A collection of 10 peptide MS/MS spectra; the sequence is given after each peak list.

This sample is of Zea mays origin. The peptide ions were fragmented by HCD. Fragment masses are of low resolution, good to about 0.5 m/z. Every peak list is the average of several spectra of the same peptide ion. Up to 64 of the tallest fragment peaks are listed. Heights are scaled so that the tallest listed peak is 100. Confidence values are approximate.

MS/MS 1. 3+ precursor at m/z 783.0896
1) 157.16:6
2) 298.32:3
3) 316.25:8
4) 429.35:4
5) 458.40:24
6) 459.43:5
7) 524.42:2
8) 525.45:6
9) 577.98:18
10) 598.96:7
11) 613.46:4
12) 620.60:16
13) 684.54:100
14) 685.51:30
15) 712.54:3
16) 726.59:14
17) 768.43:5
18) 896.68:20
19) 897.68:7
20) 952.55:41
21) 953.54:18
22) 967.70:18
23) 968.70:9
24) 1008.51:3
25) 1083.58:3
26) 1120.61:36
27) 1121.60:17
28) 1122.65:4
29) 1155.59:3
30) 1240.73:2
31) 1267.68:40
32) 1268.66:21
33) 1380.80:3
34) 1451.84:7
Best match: LASDEAHDIPAFLALVPELPTK
Confidence: good
Ions assigned: a2 (157.16), y4 (458.40), y4 M+1 (459.43), b10²⁺ (525.45), y6 (684.54), y6 M+1 (685.51), b14²⁺ (726.59), y8 (896.68), y8 M+1 (897.68), b9 (952.55), b9 M+1 (953.54), y9 (967.70), y9 M+1 (968.70), b11 (1120.61), b11 M+1 (1121.60), b12 (1267.68), b12 M+1 (1268.66), b13 (1380.80), b14 (1451.84)

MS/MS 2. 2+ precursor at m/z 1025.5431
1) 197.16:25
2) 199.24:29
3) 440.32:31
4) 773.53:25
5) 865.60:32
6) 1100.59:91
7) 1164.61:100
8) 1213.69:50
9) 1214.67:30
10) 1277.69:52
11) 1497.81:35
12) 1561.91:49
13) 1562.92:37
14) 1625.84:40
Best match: LVVIGAGYIGLEM(ox)GSVWNR
Confidence: good
Close rivals: LVVIGAGYIGLEMGSVW(ox)NR (speculative)
The doubt is over which residue is modified.
Ions assigned for the leading candidate: b8 (773.53), y7 (865.60), y10 (1164.61), y11 (1277.69), y13 (1497.81), y15 (1625.84)

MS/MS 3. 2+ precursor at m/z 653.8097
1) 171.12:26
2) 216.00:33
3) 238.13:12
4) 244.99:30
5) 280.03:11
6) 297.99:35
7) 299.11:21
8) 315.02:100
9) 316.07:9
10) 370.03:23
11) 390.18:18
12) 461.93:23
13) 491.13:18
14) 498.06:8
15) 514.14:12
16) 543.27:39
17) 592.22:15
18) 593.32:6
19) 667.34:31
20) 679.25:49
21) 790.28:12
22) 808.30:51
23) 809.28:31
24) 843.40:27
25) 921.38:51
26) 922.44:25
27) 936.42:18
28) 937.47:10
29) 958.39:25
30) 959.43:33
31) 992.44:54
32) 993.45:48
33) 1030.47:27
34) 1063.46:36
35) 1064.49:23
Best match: NEAALESTTDAGK
Confidence: firm
Ions assigned: a2 (216.00), b3-NH3 (297.99), b3 (315.02), y4 (390.18), y5 (491.13), y6 (592.22), y6 M+1 (593.32), y7 (679.25), y8-H2O (790.28), y8 (808.30), y8 M+1 (809.28), y9 (921.38), y9 M+1 (922.44), y10 (992.44), y11 (1063.46), y11 M+1 (1064.49)

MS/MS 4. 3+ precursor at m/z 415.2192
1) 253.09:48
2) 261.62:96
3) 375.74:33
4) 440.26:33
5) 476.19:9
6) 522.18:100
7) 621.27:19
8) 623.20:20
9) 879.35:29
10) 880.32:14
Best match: LRHDVEEFAK
Confidence: good
Ions assigned: b2-NH3 (253.09), b4²⁺ (261.62), b6²⁺ (375.74), b7²⁺ (440.26), y4-H2O (476.19), b4 (522.18), b5 (621.27), y5 (623.20), b7 (879.35), b7 M+1 (880.32)

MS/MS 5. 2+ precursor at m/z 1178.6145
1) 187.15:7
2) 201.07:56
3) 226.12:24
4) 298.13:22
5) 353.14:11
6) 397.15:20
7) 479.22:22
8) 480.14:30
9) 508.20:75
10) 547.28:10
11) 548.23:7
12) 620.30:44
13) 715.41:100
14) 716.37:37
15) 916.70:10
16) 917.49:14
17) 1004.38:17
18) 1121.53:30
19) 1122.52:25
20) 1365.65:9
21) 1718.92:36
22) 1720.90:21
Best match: QPAEVIPQQMIGFSDPAVSTLK
Confidence: good
Ions assigned: b2 (226.12), b5-NH3 (508.20), y5 (547.28), b6-H2O (620.30), y7 (715.41), y7 M+1 (716.37), y17²⁺ (916.70), y9 (917.49), y11 (1121.53), b10 (1122.52), y13 (1365.65), y16 (1718.92), b16-H2O (1720.90)

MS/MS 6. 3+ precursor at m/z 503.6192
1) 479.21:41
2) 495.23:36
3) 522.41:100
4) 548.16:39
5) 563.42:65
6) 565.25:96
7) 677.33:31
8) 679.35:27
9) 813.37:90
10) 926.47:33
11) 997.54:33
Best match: QAALQALHDLITSK
Confidence: good
Ions assigned: b5-NH3 (495.23), b10-H2O²⁺ (522.41), y10²⁺ (563.42), b6-H2O (565.25), b7-NH3 (679.35), y7 (813.37), y8 (926.47), y9 (997.54)

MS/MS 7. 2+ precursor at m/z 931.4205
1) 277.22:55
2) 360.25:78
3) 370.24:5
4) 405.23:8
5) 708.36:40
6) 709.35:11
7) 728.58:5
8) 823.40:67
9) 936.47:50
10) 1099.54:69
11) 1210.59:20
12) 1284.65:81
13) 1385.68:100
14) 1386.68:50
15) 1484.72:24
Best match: LYTVTGQYIDDDDSEK
Confidence: firm
Ions assigned: b2 (277.22), b3-H2O (360.25), y6 (708.36), y6 M+1 (709.35), y7 (823.40), y8 (936.47), y9 (1099.54), y10-NH3 (1210.59), y11 (1284.65), y12 (1385.68), y12 M+1 (1386.68), y13 (1484.72)

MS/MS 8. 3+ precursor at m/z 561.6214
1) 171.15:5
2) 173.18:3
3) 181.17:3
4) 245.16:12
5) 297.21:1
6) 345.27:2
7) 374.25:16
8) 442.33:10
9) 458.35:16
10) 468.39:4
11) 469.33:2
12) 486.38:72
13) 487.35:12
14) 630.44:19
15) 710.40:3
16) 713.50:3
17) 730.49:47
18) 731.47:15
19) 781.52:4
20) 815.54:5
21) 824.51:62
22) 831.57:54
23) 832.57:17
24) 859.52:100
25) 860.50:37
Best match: RDTIPFEPPTDPAAR
Confidence: good
Ions assigned: a3 (345.27), a4 (458.35), b4 (486.38), b4 M+1 (487.35), y6 (630.44), b6-NH3 (713.50), b6 (730.49), b6 M+1 (731.47), y8 (824.51), b7 (859.52), b7 M+1 (860.50)

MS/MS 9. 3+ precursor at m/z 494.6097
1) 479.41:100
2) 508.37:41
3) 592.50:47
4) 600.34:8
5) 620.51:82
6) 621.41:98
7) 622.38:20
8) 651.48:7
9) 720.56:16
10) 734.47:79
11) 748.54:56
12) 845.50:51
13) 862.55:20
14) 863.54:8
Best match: PRPGVLQLMDEVK
Confidence: good
Ions assigned: a5 or y8-H2O²⁺ (479.41), b6 (620.51), y5 (621.41), y5 M+1 (622.38), a7 (720.56), y6 (734.47), b7 (748.54), y7 (862.55), y7 M+1 (863.54)

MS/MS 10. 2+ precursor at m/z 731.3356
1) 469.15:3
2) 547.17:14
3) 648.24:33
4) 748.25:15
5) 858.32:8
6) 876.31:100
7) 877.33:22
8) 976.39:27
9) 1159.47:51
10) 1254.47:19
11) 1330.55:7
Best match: MGNPSVEVTEENR
Confidence: good
Ions assigned: b5-H2O (469.15), y4 (547.17), y5 (648.24), y7-H2O (858.32), y7 (876.31), y7 M+1 (877.33), y10 (1159.47), y12 (1330.55)